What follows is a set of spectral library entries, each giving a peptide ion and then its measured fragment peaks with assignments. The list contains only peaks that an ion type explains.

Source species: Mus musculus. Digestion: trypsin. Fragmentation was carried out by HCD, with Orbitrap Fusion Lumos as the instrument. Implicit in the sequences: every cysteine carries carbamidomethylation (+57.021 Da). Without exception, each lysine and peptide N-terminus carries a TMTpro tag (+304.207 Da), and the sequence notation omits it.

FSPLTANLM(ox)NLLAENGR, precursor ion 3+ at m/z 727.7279
120.0809 10 immonium F
175.1190 10 y1
232.1406 100 y2
305.2145 12 tag ion
452.2820 16 b1
521.3055 14 b2-H2O
539.3156 63 b2
749.4528 39 b4
832.4904 15 b5-H2O
850.5017 16 b5
921.5384 15 b6
1035.5808 25 b7
1148.6682 9 b8
Reliability: confident, 99%

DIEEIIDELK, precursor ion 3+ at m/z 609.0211
102.0551 6 immonium E
201.1234 2 int(ID-CO)
217.0823 3 int(DE-CO)
229.1186 6 int(ID)
241.0821 2 int(EE-H2O)
245.0771 9 int(DE)
259.0928 2 int(EE)
305.2148 7 tag ion
342.2020 2 int(IID)
358.1611 4 int(IDE)
420.2419 8 b1
451.3204 74 y1
533.3264 13 b2
564.4047 26 y2
662.3692 23 b3
675.4379 4 y3-H2O
693.4478 10 y3
763.4170 7 a4
791.4117 100 b4
808.4752 23 y4
876.5013 5 a5
886.4839 2 b5-H2O
904.4960 41 b5
921.5588 5 y5
1017.5806 5 b6
1132.6088 4 b7
1261.6479 2 b8
Reliability: confident, 99%

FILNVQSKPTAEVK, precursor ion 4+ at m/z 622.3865
101.0711 5 immonium Q
171.1131 8 int(PT-CO)
181.0974 7 int(PT-H2O)
199.1080 7 int(PT)
228.1347 15 int(LN)
305.2149 40 tag ion
399.1884 12 int(PTAE)
424.2888 6 a1
451.3207 65 y1
452.2842 50 b1
474.7888 13 y6++
502.3324 30 int(SK-H2O)
520.3427 16 int(SK)
537.3732 7 a2
550.3896 32 y2
565.3681 100 b2
630.3911 17 int(QSK-H2O)
648.4022 7 int(QSK)
678.4528 60 b3
679.4349 24 y3
690.9400 9 y7++
734.4568 25 y8++
747.4734 6 int(VQSK)
750.4703 21 y4
760.9780 7 b8-H2O++
761.4753 7 b8-NH3++
764.5010 7 a4
769.9836 19 b8++
789.4886 5 y9-H2O++
789.9750 7 y9-NH3++
792.4958 100 b4
798.4861 12 y9++
851.5190 10 y5
891.5651 18 b5
930.5613 6 y6-H2O
948.5712 59 y6
Reliability: confident, 99%